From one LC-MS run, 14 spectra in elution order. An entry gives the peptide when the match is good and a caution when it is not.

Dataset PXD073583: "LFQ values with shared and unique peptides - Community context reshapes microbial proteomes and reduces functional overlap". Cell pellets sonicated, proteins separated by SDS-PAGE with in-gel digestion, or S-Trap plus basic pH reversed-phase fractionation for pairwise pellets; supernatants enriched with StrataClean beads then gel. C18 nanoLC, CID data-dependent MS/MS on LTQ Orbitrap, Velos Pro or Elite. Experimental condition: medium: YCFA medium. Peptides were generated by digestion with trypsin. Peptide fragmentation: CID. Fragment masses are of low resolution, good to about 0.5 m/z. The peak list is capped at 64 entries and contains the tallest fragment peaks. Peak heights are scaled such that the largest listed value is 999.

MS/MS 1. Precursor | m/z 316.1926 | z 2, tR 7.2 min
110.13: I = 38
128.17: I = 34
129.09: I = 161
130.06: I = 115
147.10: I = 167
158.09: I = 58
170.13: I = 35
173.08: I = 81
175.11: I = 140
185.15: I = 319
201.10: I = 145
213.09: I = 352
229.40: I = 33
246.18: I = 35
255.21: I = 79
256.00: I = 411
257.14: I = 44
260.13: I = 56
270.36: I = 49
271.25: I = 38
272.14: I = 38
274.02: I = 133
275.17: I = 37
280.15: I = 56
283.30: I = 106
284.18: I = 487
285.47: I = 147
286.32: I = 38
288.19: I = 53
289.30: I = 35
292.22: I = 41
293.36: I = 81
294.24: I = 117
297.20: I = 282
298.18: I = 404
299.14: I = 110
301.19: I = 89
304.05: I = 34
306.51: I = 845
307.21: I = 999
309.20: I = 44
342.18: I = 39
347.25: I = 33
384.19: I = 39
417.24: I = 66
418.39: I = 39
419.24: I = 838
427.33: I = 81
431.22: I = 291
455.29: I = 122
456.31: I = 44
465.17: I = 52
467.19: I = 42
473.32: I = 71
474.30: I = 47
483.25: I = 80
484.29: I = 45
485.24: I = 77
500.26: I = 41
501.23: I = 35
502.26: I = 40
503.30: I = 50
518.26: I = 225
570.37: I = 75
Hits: none found
Precursor neutral mass: 630.371 Da

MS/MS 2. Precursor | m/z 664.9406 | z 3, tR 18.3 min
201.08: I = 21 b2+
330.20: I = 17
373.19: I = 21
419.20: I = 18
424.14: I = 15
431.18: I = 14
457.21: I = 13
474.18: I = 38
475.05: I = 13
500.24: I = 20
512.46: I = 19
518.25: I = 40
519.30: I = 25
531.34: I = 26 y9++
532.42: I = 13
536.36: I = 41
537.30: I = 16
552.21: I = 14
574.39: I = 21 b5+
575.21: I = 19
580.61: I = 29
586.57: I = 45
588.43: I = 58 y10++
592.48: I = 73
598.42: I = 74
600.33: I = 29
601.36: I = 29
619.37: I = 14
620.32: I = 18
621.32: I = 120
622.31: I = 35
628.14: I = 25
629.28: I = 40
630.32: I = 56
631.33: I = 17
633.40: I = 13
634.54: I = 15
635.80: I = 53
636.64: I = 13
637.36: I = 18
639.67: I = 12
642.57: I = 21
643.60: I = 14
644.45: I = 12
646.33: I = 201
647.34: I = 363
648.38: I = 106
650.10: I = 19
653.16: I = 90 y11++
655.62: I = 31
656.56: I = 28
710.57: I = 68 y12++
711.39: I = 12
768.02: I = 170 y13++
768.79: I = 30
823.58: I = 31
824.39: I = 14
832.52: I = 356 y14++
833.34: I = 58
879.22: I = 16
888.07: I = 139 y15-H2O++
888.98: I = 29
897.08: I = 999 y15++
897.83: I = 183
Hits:
- SLEEDDENNGSQDNDRR 95%
Precursor mass error: -2.7 ppm
Backbone bonds with an ion: 7 of 16
Protein: DNA 3'-5' helicase (SAMN02745229_03341, A0A1M6CG70)
Precursor neutral mass: 1991.800 Da

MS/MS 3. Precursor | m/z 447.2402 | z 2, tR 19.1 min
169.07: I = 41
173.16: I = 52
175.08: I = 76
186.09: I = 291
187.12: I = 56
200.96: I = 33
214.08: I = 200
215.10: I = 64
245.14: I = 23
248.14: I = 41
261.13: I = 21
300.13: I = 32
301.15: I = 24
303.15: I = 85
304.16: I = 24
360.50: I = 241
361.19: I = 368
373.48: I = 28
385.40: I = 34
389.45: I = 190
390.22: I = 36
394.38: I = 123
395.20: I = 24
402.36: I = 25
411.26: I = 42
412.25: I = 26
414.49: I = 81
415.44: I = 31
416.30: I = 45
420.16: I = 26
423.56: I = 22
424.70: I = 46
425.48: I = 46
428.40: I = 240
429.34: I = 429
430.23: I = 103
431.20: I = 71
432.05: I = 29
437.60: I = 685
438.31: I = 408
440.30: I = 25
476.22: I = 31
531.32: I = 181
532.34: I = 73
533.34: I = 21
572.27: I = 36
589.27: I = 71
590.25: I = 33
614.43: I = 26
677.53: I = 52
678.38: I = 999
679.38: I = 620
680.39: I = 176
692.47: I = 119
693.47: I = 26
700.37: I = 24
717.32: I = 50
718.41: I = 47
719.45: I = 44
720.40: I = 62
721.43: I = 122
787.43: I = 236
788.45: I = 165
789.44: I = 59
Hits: no confident match
Precursor neutral mass: 892.466 Da

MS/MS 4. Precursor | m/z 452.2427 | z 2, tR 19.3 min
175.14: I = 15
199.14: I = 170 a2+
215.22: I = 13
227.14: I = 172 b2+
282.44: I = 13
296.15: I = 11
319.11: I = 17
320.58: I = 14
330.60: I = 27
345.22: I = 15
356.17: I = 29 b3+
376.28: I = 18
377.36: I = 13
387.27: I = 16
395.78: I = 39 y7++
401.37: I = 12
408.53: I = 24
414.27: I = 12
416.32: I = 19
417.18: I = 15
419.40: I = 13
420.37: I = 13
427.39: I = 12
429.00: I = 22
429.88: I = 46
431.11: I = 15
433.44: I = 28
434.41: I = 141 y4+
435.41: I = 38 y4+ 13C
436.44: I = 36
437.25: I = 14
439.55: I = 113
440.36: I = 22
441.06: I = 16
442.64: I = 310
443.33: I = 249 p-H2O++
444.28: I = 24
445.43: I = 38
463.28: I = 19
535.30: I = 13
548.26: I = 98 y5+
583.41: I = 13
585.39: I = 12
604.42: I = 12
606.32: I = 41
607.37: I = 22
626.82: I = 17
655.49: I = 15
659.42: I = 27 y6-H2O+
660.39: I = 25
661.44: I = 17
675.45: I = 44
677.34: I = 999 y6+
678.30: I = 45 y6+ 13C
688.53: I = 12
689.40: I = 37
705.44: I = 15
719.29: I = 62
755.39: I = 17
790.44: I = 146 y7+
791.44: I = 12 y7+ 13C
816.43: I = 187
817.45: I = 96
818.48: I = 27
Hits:
- ILENDTAK 85%
Precursor mass error: -0.1 ppm
Backbone bonds with an ion: 4 of 7
Protein: Arabinogalactan oligomer / maltooligosaccharide transport system substrate-binding protein (SAMN02745229_02952, A0A1M6AFL0)
Precursor neutral mass: 902.471 Da

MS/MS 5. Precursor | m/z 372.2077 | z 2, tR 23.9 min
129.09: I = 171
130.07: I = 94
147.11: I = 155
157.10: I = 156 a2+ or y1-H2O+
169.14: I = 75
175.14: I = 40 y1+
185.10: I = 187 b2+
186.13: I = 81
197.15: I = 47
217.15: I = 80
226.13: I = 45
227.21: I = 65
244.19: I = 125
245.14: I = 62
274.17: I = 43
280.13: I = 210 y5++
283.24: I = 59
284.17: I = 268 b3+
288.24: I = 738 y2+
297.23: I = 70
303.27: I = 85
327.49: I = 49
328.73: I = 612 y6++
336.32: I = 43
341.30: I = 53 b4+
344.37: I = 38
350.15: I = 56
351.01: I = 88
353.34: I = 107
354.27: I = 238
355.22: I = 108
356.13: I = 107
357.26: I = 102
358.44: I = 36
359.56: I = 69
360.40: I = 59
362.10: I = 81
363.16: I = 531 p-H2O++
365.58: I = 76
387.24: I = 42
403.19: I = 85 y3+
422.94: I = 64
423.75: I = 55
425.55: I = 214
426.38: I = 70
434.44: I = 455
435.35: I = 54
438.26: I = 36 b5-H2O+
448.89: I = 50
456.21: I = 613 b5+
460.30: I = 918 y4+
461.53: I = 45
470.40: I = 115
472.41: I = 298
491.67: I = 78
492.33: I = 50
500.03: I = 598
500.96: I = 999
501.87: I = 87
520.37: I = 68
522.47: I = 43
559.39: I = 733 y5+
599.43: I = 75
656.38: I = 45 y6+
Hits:
- SPVGDLR 85%
Precursor mass error: +4.7 ppm
Backbone bonds with an ion: 6 of 6
Protein: Carbamoyl-phosphate synthase large subunit (SAMN02745229_01268, A0A1M5X469)
Precursor neutral mass: 742.401 Da

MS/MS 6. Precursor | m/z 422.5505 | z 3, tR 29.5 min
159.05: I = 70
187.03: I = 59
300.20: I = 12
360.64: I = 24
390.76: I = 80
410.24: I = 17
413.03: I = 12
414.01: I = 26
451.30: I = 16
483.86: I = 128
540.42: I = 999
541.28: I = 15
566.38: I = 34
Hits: unidentified
Precursor neutral mass: 1264.630 Da

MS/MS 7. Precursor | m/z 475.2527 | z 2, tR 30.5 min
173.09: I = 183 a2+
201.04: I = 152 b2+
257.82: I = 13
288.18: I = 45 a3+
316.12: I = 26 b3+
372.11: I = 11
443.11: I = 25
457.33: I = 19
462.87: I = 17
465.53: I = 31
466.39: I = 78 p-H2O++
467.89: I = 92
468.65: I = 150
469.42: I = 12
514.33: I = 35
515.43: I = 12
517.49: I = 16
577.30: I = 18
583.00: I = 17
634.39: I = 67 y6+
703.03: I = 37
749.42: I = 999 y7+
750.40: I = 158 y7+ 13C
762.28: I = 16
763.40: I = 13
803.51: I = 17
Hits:
- TVDGGPYLK 80%
Precursor neutral mass: 948.491 Da

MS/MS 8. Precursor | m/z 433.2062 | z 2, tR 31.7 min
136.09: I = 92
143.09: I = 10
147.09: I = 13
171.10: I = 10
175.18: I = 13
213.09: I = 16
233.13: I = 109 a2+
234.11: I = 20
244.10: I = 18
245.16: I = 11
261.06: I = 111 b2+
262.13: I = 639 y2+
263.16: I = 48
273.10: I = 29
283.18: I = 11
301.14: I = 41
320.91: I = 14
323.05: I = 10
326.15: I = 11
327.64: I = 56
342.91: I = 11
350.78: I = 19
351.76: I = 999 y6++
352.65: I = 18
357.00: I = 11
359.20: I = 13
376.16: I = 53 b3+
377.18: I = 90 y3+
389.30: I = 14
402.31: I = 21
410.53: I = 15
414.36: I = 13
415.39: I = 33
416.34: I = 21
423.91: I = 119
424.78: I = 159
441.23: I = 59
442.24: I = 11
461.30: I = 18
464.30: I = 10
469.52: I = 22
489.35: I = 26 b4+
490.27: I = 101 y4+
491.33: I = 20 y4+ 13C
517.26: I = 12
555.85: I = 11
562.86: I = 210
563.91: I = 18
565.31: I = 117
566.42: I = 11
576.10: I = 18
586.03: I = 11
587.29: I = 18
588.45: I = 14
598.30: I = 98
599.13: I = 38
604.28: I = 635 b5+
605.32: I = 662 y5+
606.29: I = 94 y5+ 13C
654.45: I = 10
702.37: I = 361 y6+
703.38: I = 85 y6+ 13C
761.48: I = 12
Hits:
- YPDLDSR 90%
Precursor mass error: +0.1 ppm
Backbone bonds with an ion: 5 of 6
Protein: TldD protein (SAMN02745229_01034, A0A1M5WJA1)
Precursor neutral mass: 864.398 Da

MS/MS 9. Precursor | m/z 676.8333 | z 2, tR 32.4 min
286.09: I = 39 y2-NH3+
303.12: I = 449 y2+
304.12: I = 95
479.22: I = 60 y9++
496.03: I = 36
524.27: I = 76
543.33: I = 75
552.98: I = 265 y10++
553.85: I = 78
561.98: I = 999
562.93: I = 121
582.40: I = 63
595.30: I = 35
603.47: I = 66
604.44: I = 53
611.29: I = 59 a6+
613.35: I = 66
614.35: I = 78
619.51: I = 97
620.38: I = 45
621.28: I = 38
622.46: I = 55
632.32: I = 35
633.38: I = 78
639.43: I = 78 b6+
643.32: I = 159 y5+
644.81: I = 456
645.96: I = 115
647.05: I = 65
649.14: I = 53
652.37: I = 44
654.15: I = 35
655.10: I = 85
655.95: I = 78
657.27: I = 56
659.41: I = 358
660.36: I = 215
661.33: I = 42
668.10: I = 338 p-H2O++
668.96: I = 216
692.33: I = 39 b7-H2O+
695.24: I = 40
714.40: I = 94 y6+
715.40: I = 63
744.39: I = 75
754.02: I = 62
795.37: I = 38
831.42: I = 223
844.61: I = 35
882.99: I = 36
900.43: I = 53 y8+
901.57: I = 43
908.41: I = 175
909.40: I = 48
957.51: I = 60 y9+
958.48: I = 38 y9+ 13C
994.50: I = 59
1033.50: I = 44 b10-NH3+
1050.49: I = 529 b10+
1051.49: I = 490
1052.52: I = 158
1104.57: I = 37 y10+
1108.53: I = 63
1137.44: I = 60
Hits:
- FTFGGEAPKDQR 95%
Precursor mass error: -0.0 ppm
Backbone bonds with an ion: 6 of 11
Protein: Membrane protease subunit, stomatin/prohibitin family, contains C-terminal Zn-ribbon domain (SAMN02745229_00391, A0A1M5ST47)
Precursor neutral mass: 1351.652 Da

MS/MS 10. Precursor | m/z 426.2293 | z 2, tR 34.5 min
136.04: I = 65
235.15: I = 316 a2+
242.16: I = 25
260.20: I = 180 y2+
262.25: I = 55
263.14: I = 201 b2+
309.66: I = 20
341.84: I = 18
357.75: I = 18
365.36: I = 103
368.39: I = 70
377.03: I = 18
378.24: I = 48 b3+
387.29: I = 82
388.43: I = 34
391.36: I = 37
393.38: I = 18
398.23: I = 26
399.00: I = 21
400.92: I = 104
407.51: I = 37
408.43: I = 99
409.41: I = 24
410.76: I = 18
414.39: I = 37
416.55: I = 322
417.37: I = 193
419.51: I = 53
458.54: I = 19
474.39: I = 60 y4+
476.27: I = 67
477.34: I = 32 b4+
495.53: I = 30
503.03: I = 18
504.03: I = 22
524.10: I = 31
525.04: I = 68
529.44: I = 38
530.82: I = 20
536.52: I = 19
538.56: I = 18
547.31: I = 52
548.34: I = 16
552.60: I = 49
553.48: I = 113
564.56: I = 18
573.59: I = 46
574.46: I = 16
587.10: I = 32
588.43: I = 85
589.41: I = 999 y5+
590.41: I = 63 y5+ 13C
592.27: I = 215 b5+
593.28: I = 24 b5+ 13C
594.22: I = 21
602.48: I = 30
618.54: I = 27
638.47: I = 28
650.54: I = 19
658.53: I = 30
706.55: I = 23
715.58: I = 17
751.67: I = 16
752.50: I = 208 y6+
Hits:
- VYDVDIK 75%
Precursor neutral mass: 850.444 Da

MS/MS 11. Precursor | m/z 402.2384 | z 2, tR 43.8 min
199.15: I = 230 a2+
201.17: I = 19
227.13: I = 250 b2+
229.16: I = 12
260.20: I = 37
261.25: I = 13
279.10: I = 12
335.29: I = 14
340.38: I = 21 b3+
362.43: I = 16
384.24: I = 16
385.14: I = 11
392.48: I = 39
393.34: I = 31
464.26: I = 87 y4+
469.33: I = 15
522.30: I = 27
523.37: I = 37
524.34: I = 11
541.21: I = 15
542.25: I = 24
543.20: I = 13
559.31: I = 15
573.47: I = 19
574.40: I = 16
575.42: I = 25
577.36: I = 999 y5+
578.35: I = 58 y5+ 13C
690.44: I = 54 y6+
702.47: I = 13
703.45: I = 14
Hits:
- LLIEMGK 85%
Precursor mass error: -0.0 ppm
Backbone bonds with an ion: 3 of 6
Protein: Phosphomannomutase (SAMN02745229_02790, A0A1M5ZWF3)
Precursor neutral mass: 802.462 Da

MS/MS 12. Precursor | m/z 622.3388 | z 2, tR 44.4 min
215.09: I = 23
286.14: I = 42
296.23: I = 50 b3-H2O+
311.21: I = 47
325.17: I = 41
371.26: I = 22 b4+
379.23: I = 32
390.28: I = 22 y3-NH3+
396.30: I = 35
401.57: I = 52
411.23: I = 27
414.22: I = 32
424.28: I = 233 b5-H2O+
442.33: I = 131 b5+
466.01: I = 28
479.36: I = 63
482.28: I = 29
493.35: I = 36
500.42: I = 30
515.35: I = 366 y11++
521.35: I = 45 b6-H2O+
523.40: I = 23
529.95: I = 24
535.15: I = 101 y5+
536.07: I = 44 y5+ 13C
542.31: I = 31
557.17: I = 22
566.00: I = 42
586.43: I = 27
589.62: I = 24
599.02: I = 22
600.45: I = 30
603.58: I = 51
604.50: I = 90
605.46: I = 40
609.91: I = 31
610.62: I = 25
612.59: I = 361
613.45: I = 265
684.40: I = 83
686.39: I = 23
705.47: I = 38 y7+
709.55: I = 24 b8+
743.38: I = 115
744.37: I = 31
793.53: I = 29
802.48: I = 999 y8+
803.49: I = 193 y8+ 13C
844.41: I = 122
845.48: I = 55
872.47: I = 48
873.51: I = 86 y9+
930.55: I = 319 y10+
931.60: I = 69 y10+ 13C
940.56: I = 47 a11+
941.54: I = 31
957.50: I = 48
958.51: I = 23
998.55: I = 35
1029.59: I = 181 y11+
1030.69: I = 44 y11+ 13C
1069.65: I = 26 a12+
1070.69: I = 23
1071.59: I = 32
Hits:
- LTVGAPGIGAMEK 98%
Precursor mass error: -0.9 ppm
Backbone bonds with an ion: 6 of 12
Protein: Argininosuccinate lyase (argH, A0A1M5PM04)
Precursor neutral mass: 1242.663 Da

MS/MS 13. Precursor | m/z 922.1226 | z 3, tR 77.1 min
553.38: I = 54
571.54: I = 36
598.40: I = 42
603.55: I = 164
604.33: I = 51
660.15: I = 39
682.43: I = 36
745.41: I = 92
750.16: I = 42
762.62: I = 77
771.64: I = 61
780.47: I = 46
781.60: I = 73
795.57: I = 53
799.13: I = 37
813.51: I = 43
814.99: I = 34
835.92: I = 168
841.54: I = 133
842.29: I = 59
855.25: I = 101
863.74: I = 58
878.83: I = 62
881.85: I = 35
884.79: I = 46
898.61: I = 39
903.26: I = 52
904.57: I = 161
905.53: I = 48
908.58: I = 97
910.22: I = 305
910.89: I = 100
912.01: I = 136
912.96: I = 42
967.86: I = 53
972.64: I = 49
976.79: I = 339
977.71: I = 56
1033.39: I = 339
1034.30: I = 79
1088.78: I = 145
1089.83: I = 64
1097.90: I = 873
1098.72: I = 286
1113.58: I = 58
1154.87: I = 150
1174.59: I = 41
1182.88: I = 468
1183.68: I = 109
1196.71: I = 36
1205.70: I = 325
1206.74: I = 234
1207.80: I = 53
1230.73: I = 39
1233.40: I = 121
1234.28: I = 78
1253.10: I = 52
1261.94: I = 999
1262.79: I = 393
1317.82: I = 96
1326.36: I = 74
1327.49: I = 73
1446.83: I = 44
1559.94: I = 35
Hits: no confident match
Precursor neutral mass: 2763.346 Da

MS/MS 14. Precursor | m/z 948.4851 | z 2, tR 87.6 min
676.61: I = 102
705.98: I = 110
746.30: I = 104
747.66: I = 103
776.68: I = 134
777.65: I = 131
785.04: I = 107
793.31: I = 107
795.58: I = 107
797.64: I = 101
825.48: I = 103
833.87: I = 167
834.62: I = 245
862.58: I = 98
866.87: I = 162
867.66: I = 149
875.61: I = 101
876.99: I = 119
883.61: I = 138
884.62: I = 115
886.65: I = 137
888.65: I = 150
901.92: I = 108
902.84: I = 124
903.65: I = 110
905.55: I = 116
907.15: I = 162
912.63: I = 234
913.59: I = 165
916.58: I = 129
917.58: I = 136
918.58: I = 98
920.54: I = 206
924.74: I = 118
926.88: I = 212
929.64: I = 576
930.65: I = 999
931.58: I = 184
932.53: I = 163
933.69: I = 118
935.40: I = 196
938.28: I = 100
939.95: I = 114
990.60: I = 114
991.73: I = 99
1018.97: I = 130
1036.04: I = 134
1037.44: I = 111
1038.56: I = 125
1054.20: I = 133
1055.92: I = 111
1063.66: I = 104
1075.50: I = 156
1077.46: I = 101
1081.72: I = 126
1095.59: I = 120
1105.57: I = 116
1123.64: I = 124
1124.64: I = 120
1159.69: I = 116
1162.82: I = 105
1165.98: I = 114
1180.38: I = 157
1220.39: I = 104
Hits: unidentified
Precursor neutral mass: 1894.956 Da